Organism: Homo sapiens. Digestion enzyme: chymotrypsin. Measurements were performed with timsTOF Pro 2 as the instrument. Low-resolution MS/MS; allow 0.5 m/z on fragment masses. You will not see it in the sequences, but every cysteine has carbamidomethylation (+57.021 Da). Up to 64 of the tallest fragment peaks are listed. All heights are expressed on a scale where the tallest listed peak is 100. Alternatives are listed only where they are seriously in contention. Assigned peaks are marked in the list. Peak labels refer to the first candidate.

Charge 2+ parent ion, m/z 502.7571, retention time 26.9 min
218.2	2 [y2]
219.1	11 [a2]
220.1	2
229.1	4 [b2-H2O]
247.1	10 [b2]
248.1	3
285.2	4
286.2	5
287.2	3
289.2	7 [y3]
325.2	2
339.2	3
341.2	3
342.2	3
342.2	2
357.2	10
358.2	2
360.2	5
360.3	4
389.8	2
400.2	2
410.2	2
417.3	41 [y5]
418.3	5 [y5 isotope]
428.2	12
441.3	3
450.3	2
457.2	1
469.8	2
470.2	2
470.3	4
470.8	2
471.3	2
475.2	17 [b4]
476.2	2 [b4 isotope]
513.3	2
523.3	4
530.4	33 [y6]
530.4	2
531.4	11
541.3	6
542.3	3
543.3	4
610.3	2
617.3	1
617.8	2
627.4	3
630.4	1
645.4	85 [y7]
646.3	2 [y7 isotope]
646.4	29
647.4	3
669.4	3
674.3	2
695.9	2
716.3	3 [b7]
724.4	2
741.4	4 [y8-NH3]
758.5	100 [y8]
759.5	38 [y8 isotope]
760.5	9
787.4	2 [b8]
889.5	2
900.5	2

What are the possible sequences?
DMLDLGAAKA (confident, 99%)